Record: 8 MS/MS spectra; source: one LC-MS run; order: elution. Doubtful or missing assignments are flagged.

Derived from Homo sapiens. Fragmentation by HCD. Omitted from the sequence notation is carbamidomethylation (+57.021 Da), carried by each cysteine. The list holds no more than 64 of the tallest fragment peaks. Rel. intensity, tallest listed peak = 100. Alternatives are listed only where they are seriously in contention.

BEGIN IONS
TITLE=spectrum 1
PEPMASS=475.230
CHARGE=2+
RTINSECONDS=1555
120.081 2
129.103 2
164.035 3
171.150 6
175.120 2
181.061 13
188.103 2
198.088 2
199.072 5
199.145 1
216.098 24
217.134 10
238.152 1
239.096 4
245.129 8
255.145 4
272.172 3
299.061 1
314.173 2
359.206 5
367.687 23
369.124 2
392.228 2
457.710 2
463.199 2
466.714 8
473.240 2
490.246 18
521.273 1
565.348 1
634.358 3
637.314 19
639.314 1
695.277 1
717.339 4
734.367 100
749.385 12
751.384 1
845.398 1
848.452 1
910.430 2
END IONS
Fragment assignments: 120.081 = immonium F, 175.120 = y1, 188.103 = a2, 198.088 = b2-H2O, 199.072 = b2-NH3, 216.098 = b2, 217.134 = PF-CO internal, 245.129 = PF internal, 255.145 = y2-NH3, 272.172 = y2, 359.206 = y3, 367.687 = y6++, 463.199 = PFMS internal, 490.246 = y4, 637.314 = y5, 717.339 = y6-NH3, 734.367 = y6, 845.398 = y7-NH3
Possible identities:
* SQPFMSPR (fairly confident)
Mods: none
Share of listed intensity explained: 76%
Backbone bonds with an ion: 6 of 7

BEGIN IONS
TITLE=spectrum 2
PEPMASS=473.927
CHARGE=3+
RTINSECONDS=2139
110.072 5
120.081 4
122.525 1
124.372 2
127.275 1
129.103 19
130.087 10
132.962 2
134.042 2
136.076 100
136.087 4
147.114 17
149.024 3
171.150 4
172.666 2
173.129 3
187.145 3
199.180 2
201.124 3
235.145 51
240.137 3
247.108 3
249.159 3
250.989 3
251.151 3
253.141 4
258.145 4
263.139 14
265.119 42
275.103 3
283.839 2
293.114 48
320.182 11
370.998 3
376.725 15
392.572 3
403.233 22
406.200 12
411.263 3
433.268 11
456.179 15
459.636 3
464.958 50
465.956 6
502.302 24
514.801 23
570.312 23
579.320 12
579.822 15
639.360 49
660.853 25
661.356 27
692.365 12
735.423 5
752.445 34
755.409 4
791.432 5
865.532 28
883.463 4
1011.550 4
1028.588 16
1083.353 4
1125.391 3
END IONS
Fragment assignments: 110.072 = immonium H, 129.103 = y1-H2O, 130.087 = y1-NH3, 136.076 = immonium Y, 147.114 = y1, 235.145 = a2, 251.151 = LH internal, 258.145 = y2-NH3, 263.139 = b2, 265.119 = YE-CO internal, 275.103 = YE-H2O internal, 293.114 = YE internal, 320.182 = y6++, 376.725 = y7++, 403.233 = y4, 406.200 = EYL internal, 433.268 = y8++, 456.179 = YEY internal, 502.302 = y5, 514.801 = y9++, 570.312 = y10-H2O++, 579.320 = y10++, 579.822 = y10++ isotope, 639.360 = y6, 660.853 = y11++, 661.356 = y11++ isotope, 735.423 = y7-NH3, 752.445 = y7, 865.532 = y8, 1011.550 = y9-NH3, 1028.588 = y9
Possible identities:
* VYEYLLHVGAQK (confident)
Mods: none
Share of listed intensity explained: 82%
Backbone bonds with an ion: 9 of 11

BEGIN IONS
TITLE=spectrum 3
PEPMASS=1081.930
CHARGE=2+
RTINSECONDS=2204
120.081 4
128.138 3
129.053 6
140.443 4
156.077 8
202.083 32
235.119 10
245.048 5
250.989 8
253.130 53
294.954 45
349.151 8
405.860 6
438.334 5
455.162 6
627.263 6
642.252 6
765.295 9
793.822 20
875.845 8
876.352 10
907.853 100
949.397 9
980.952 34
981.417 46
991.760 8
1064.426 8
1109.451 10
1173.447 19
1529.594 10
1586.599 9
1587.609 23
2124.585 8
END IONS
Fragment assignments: 120.081 = immonium F, 156.077 = y1, 202.083 = b2, 235.119 = y2-H2O, 253.130 = y2, 349.151 = b3, 627.263 = y6, 765.295 = y16++, 907.853 = y19++, 1109.451 = y12-CH4SO, 1173.447 = y12, 1529.594 = y16, 1586.599 = y17
Possible identities:
* SNFPMGPGSDGPM[+15.9949]GGMGGMEPH (tentative)
* SNFPMGPGSDGPMGGM[+15.9949]GGMEPH (doubtful)
Same sequence; the site is what is uncertain.

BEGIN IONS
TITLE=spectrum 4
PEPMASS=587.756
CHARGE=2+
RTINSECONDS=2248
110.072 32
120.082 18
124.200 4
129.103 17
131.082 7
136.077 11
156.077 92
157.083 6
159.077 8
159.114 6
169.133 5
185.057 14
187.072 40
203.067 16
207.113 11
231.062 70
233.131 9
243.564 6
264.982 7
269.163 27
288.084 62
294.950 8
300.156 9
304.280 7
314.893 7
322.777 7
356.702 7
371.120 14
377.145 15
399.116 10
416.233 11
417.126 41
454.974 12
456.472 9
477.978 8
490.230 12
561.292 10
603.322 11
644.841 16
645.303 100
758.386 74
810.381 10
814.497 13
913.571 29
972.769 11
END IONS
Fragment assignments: 110.072 = immonium H, 120.082 = immonium F, 156.077 = y1, 159.077 = GE-CO internal, 187.072 = GE internal, 203.067 = a2, 231.062 = b2, 269.163 = y2, 288.084 = b3, 300.156 = GEL internal, 377.145 = GGN[+0.9840]F internal, 399.116 = b4-H2O, 416.233 = y3, 417.126 = b4, 645.303 = y6, 758.386 = y7
Possible identities:
* DDGELGGN[+0.9840]FLH (confident)
Mods: deamidation on N8
Share of listed intensity explained: 68%
Backbone bonds with an ion: 7 of 10

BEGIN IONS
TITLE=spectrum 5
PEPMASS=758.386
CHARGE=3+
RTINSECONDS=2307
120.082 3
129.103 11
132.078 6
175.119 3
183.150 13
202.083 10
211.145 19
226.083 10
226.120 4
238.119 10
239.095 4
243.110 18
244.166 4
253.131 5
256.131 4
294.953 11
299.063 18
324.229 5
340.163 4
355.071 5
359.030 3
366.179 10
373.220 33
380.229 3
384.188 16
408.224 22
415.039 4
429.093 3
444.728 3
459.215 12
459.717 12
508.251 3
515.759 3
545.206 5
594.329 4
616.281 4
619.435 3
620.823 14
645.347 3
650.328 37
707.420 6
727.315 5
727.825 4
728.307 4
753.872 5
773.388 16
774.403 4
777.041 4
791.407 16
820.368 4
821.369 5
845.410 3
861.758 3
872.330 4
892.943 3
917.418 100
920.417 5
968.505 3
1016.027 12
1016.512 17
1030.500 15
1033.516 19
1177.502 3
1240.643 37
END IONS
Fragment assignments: 175.119 = y1, 183.150 = PL-CO internal, 202.083 = NS internal, 211.145 = PL internal, 226.083 = b2-NH3, 226.120 = QP internal, 238.119 = PGT-H2O internal, 243.110 = b2, 256.131 = PGT internal, 324.229 = PLL internal, 340.163 = b3, 373.220 = y3, 384.188 = PGTQ internal, 408.224 = PPGGV internal, 459.215 = y8++, 459.717 = y8++ isotope, 515.759 = y9++, 545.206 = PNSMD internal, 594.329 = PGTQPL internal, 620.823 = y11++, 650.328 = b7, 820.368 = y7, 917.418 = y8, 1016.027 = y20++, 1030.500 = y9, 1033.516 = b11, 1240.643 = y11
Possible identities:
* NQPPGGVPGTQPLLPNSMDPTR (fairly confident)
Mods: none
Share of listed intensity explained: 68%
Backbone bonds with an ion: 9 of 21

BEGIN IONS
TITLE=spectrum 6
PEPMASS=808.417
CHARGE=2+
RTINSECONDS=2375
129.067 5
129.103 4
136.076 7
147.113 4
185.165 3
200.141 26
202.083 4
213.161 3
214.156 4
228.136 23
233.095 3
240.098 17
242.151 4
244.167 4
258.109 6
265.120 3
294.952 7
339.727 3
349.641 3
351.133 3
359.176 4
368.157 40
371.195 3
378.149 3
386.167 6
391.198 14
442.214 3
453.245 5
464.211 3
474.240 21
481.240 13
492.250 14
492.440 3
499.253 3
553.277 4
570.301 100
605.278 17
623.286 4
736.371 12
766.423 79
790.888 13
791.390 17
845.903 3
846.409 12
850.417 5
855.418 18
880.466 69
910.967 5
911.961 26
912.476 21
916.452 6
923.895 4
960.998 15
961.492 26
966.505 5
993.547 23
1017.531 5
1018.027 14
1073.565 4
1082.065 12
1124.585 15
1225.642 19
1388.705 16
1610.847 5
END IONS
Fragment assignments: 136.076 = immonium Y, 200.141 = a2, 202.083 = GGS internal, 228.136 = b2, 233.095 = TM internal, 265.120 = YT internal, 359.176 = MIN internal, 391.198 = b3, 474.240 = b4-H2O, 492.250 = b4, 553.277 = y6-NH3, 570.301 = y6, 605.278 = b5-H2O, 623.286 = b5, 736.371 = b6, 766.423 = y8, 850.417 = b7, 880.466 = y9, 993.547 = y10, 1124.585 = y11, 1225.642 = y12, 1388.705 = y13
Possible identities:
* NIYTMINPVPPGGSR (confident)
Mods: none
Share of listed intensity explained: 57%
Backbone bonds with an ion: 7 of 14

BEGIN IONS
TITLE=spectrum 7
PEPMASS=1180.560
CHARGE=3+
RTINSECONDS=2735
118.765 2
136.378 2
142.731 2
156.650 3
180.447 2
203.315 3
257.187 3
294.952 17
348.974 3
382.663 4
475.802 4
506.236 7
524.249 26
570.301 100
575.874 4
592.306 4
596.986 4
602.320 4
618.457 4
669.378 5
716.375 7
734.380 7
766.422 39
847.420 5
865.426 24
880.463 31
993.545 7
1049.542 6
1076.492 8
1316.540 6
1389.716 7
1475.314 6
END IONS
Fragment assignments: 506.236 = b7-H2O, 524.249 = b7, 570.301 = y6, 669.378 = y7, 716.375 = b9-H2O, 734.380 = b9, 766.422 = y8, 847.420 = b10-H2O, 865.426 = b10, 880.463 = y9, 993.545 = y10
Possible identities:
* GGGPPGTPIMPSPADSTNSSDNIYTMINPVPPGGSR as its M+1 isotope (tentative)

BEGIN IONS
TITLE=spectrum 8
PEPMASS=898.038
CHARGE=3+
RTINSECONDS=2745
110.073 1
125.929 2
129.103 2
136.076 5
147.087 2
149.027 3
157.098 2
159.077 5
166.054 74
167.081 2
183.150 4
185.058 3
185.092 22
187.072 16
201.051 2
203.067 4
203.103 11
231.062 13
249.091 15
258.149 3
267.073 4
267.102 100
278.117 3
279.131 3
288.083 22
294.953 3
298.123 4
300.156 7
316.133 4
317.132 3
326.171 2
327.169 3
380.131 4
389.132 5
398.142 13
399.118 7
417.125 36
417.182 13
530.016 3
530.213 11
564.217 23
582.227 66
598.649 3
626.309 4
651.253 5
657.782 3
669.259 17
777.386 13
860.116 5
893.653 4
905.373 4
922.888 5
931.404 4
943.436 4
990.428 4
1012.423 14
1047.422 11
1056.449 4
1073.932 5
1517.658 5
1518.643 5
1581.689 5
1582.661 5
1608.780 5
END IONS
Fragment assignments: 110.073 = immonium H, 136.076 = immonium Y, 157.098 = SP-CO internal, 159.077 = GE-CO internal, 166.054 = y1, 167.081 = SP-H2O internal, 185.092 = SP internal, 187.072 = GE internal, 203.067 = a2, 203.103 = y2-CH4SO, 231.062 = b2, 249.091 = y2-H2O, 267.102 = y2, 278.117 = NY internal, 288.083 = b3, 298.123 = PSM-H2O internal, 300.156 = GEL internal, 316.133 = PSM internal, 380.131 = y3-H2O, 389.132 = a4, 398.142 = y3, 399.118 = b4-H2O, 417.125 = b4, 417.182 = PSMT internal, 530.213 = b5, 564.217 = y5-H2O, 582.227 = y5, 651.253 = y6-H2O, 669.259 = y6, 905.373 = b9, 1012.423 = b18++, 1047.422 = b19-NH3++, 1517.658 = b14
Possible identities:
* DDGELGGNFLHSFQNDNYSPSMTM[+15.9949] (fairly confident)
Mods: oxidation on M24
Share of listed intensity explained: 82%
Backbone bonds with an ion: 11 of 23